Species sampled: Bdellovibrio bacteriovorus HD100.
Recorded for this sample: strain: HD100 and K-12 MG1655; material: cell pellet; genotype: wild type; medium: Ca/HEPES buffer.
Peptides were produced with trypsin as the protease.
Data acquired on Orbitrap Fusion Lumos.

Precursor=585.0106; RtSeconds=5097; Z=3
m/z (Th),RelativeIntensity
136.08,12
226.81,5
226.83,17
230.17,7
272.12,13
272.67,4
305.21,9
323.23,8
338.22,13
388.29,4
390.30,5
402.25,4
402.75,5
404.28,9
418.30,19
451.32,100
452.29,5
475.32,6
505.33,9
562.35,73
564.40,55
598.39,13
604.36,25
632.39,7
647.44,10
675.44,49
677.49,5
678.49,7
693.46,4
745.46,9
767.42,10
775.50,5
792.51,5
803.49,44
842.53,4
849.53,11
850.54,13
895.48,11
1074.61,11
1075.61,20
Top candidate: [TMTpro]-VAEYQIFFK[TMTpro]
Confidence in the match: 99%
Mods: a TMTpro tag on the N-terminus and a TMTpro tag on K9
Molecular formula: C73[13C]14H131N13[15N]4O20
Monoisotopic mass: 1752.0107 Da
Intensity explained: 32%
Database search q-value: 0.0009
Protein's organism: Bdellovibrio bacteriovorus
Neutral mass: 1752.010 Da
Order taken from the database: none
Peak identities:
451.32	y1
598.39	y2
745.46	y3
404.28	b1
475.32	b2
604.36	b3
767.42	b4
895.48	b5
136.08	imm. Y
305.21	whole tag